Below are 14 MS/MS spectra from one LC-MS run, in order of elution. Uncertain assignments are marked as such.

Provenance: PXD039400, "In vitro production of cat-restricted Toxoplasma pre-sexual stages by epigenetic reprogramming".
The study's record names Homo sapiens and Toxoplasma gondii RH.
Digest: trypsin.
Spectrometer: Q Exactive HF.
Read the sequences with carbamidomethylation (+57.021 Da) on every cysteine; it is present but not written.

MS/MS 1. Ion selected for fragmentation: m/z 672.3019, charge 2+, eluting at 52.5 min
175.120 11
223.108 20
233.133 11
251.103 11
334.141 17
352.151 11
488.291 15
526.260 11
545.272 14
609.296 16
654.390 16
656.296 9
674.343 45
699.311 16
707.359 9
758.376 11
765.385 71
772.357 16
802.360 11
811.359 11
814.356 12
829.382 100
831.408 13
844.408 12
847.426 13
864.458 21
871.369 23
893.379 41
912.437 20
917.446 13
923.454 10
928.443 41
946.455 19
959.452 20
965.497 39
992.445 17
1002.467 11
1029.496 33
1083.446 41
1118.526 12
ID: SYTVGVM(ox)M(ox)MHR
ID confidence: very low, 35%
Lower-ranked matches: SYTVGVM(ox)MM(ox)HR - very low, 30%; SYTVGVMM(ox)M(ox)HR - very low, 25%
Protein: Serpin H1 (SERPINH1, P50454); Measured neutral mass: 1342.589 Da
Peak identities (first sequence):
y1 175.120
a2 223.108
b2 251.103
b3-H2O 334.141
b3 352.151
y4-CH4SO 526.260
y6-CH4SO 772.357
y7-CH4SO 829.382
y7 893.379
y8 992.445
y9-CH4SO 1029.496

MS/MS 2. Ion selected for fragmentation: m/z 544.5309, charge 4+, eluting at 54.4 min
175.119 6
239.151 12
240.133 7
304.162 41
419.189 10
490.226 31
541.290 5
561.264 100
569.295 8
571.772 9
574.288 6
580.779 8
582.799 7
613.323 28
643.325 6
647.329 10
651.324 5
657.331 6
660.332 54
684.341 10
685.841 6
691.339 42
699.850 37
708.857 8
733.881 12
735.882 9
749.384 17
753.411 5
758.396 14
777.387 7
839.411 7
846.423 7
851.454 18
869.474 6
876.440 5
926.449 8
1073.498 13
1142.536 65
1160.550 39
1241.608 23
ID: QKPGIAHHPESFSVVAADER
ID confidence: fairly high, 90%
Protein: Rhoptry protein 4 (ROP4, Q5Y808); Measured neutral mass: 2174.094 Da
Peak identities:
y1 175.119
b2-H2O 239.151
b2-NH3 240.133
y2 304.162
y3 419.189
y4 490.226
y5 561.264
b11-H2O^2+ 582.799
int(PGIAHH) 613.323
y6 660.332
b13-H2O^2+ 699.850
b13^2+ 708.857
b14-H2O^2+ 749.384
b14^2+ 758.396
b8 869.474

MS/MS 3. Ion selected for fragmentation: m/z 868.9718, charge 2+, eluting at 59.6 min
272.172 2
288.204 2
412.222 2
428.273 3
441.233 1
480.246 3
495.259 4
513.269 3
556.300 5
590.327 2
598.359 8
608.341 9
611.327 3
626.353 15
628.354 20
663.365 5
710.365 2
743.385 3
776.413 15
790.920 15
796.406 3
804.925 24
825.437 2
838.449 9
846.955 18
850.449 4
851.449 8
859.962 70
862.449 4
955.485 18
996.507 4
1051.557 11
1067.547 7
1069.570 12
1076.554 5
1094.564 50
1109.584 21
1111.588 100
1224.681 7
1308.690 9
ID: KGPETIPGLTDAERPR
ID confidence: high, 99%
Protein: 40S ribosomal protein S6 (BN1205_008650, B9PVR5); Measured neutral mass: 1735.929 Da
Peak identities:
y2 272.172
b4 412.222
y3 428.273
int(PETI) 441.233
b5-H2O 495.259
b5 513.269
y10^2+ 556.300
a6 598.359
b6-H2O 608.341
y5-NH3 611.327
b6 626.353
y5 628.354
y12^2+ 663.365
y6 743.385
y14^2+ 776.413
y15-NH3^2+ 796.406
y15^2+ 804.925
p-H2O^2+ 859.962
y10-NH3 1094.564
b11 1109.584
y10 1111.588
y11 1224.681
y12-NH3 1308.690

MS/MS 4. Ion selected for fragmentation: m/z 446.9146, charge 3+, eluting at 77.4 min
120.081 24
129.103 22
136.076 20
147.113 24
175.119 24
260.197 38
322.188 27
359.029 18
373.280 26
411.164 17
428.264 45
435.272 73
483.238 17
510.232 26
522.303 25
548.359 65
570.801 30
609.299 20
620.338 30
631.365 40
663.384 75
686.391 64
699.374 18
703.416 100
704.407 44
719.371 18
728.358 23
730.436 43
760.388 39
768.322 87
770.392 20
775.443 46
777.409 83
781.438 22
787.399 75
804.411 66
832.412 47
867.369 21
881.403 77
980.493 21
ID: VVSDAHVEELLK
ID confidence: high, 99%
Measured neutral mass: 1337.722 Da
Peak identities:
y1-H2O 129.103
y1 147.113
y2 260.197
y3 373.280
y10^2+ 570.801
b6 609.299
y11^2+ 620.338
y5 631.365
y6 730.436

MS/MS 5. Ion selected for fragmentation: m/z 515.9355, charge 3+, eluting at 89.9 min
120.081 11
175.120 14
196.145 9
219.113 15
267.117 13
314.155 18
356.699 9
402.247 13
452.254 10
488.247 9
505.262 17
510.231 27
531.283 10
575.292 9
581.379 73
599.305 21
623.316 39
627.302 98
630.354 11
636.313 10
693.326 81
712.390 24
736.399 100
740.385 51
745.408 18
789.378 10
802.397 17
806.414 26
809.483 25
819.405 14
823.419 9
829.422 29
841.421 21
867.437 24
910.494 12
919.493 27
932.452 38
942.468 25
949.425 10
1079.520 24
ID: GHRFEILGMTDAAK
ID confidence: fairly high, 90%
Protein: asparagine--tRNA ligase (BN1205_017780, B9Q605); Measured neutral mass: 1544.785 Da
Peak identities:
immonium F 120.081
b5^2+ 314.155
y5 505.262
a5 599.305
b5 627.302
y6 636.313
y7 693.326
a6 712.390
b6 740.385
y8-NH3 789.378
y8 806.414
b8 910.494
y9 919.493

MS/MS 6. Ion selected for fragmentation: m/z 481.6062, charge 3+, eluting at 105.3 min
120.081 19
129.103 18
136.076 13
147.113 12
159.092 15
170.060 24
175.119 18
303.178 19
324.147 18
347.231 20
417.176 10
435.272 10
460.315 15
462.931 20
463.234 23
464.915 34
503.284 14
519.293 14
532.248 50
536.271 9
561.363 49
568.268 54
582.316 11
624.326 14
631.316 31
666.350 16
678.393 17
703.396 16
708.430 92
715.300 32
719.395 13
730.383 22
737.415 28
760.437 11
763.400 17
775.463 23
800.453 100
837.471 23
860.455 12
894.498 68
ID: WQISKPSLLADGK
ID confidence: fairly high, 90%
Protein: Pre-mRNA processing splicing factor PRP8 (BN1205_023800, B6KJP5); Measured neutral mass: 1441.797 Da
Peak identities:
y1-H2O 129.103
y1 147.113
immonium W 159.092
y5 503.284
y7 703.396
y8 800.453
Further peaks fit a co-eluting peptide: LHALM(ox)PPGFDISK (3+), giving y3 347.231, b4 435.272, y6 666.350, y7 763.400, y8 860.455

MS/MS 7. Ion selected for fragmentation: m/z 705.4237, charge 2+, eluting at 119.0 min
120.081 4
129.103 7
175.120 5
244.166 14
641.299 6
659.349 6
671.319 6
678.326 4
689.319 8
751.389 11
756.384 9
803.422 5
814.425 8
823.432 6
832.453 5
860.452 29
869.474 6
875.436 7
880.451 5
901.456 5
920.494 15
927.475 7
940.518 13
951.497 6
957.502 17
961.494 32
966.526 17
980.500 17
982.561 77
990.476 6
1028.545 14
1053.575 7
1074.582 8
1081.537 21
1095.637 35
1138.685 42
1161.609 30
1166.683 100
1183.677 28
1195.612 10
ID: IILELREDIAPK
ID confidence: fairly high, 90%
Protein: Peptidyl-prolyl cis-trans isomerase (BN1205_051860, B9PYI6); Measured neutral mass: 1408.833 Da
Peak identities:
y1-H2O 129.103
y2 244.166
b8 982.561
b9 1095.637
a10 1138.685
b10 1166.683
y10 1183.677

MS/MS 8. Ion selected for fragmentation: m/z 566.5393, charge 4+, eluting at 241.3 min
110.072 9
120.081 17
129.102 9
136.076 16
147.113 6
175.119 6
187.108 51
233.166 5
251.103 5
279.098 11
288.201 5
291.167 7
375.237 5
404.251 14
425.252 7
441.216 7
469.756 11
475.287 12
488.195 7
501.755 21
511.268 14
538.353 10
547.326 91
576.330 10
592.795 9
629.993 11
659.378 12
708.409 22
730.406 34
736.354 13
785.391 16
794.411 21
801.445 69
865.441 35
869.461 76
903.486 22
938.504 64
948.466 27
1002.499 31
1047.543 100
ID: DVYDADKELLVHAAM(ox)TALGSK
ID confidence: fairly high, 90%
Protein: T-complex protein 1 subunit epsilon (BN1205_047080, B9PUM9); Measured neutral mass: 2262.128 Da
Peak identities:
immonium H 110.072
y1-H2O 129.102
immonium Y 136.076
y1 147.113
a2 187.108
y3 291.167
y4 404.251
y10-CH4SO^2+ 469.756
y5 475.287
y10^2+ 501.755
y6 576.330
y8-CH4SO 730.406
y8 794.411
y9-CH4SO 801.445
y9 865.441
y10-CH4SO 938.504
y10 1002.499

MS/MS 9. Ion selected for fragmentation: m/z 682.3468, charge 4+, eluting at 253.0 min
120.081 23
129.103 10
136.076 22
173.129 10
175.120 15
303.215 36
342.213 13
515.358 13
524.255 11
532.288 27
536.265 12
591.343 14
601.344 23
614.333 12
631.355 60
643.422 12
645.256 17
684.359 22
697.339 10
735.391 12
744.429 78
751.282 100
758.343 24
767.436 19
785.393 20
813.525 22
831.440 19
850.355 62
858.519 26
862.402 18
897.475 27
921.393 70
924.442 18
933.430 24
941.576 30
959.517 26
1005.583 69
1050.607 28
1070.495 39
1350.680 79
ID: QGEPGSYFFIIHSGTFDVLVNDKR
ID confidence: fairly high, 90%
Measured neutral mass: 2725.358 Da
Peak identities:
immonium F 120.081
immonium Y 136.076
y1 175.120
y2 303.215
y4 532.288
y5-NH3 614.333
y5 631.355
y13-H2O^2+ 735.391
y6 744.429
b17-H2O^2+ 933.430
y12 1350.680

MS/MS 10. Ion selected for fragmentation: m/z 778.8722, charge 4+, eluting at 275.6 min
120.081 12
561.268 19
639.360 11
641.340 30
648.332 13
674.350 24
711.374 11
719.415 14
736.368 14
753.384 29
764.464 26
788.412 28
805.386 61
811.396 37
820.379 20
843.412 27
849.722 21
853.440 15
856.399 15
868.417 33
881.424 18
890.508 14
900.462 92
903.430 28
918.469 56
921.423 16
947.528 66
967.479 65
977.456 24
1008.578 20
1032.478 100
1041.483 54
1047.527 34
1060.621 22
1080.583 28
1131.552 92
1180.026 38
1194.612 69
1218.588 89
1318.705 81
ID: (ac)-AAPATLSTFETSHAGCLHSVEFDFFATR
ID confidence: fairly high, 90%
Protein: Sec 13, putative (BN1205_047720, B9PUT7); Measured neutral mass: 3111.460 Da
Peak identities:
immonium F 120.081
y5 641.340
y21^3+ 820.379
y7 903.430
y8 1032.478
y18^2+ 1041.483
y9 1131.552
y10 1218.588

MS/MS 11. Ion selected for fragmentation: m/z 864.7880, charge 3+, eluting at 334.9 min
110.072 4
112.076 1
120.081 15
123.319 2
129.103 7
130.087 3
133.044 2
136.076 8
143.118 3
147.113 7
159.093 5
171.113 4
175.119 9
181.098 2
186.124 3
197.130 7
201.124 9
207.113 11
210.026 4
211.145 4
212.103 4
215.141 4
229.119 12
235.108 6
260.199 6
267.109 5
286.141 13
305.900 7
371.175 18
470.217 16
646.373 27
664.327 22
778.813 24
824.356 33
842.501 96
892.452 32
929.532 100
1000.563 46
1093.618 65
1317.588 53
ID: SFFSPLCPFTPPTLASPVSADLLK
ID confidence: fairly high, 90%
Protein: Cytochrome b5 family heme/steroid binding domain-containing protein (TGRH88_052730, A0A7J6JZG0); Measured neutral mass: 2591.342 Da
Peak identities:
immonium F 120.081
y1-H2O 129.103
y1-NH3 130.087
immonium C(cam) 133.044
y1 147.113
int(PV) 197.130
int(DL-CO) 201.124
a2 207.113
int(PL) 211.145
int(TL) 215.141
int(DL) 229.119
b2 235.108
y2 260.199
int(PLC) 371.175
y6 646.373
y8 842.501
y9 929.532
y10 1000.563

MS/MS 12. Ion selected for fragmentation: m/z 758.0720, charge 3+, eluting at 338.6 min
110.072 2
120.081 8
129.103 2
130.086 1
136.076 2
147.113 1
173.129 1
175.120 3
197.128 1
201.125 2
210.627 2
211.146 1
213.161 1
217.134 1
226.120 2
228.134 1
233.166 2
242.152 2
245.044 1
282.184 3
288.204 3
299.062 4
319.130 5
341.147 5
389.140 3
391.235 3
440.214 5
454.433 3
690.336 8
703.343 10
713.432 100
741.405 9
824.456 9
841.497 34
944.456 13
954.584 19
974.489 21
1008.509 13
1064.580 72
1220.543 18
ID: GGLPQDVEEVFFLQPSQILR
ID confidence: fairly high, 90%
Measured neutral mass: 2271.194 Da
Peak identities:
immonium F 120.081
y1 175.120
int(LP) 211.146
int(PQ) 226.120
b3 228.134
int(LQ) 242.152
y2 288.204
int(PQD) 341.147
int(PQDV) 440.214
y6 713.432
y7-NH3 824.456
y7 841.497
y8 954.584

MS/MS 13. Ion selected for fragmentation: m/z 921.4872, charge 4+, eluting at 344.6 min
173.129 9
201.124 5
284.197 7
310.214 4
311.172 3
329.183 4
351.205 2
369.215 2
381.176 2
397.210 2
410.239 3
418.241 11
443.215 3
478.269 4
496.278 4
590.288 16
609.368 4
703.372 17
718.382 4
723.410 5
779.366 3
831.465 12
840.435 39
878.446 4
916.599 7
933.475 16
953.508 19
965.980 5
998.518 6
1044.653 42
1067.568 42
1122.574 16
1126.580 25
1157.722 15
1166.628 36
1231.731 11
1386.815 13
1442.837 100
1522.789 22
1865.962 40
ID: TVAGVEGPLVILDDVKFPM(ox)YNEIVNIHLGDGSVR
ID confidence: fairly high, 90%
Protein: Vacuolar proton pump subunit B (BN1205_070070, B9PQR4); Measured neutral mass: 3681.920 Da
Peak identities:
a2 173.129
b2 201.124
int(PLV) 310.214
b4-H2O 311.172
b4 329.183
int(EGPL) 397.210
b5-H2O 410.239
y4 418.241
int(LDDV) 443.215
y6 590.288
y7 703.372
y8 840.435
y9 953.508
y10 1067.568
y11 1166.628
y14 1522.789
y17-CH4SO 1865.962

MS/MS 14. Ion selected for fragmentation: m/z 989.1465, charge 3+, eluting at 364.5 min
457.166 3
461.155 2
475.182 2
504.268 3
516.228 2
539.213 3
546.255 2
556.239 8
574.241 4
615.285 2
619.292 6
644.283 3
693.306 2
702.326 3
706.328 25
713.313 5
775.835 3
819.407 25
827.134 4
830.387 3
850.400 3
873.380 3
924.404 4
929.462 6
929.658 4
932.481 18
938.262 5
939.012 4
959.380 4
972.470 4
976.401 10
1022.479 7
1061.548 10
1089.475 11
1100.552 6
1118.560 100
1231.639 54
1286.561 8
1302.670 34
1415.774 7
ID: SNDGTVSADELSQVM(ox)LALGELLSDEEVK
ID confidence: high, 99%
Measured neutral mass: 2964.418 Da
Peak identities:
b5-H2O 457.166
int(SDEE) 461.155
b5 475.182
y4 504.268
a6 546.255
b6-H2O 556.239
b6 574.241
y5 619.292
y6 706.328
y7 819.407
y8 932.481
b10 976.401
y9 1061.548
b11 1089.475
y10-H2O 1100.552
y10 1118.560
y11 1231.639
b13-H2O 1286.561
y12 1302.670
y13 1415.774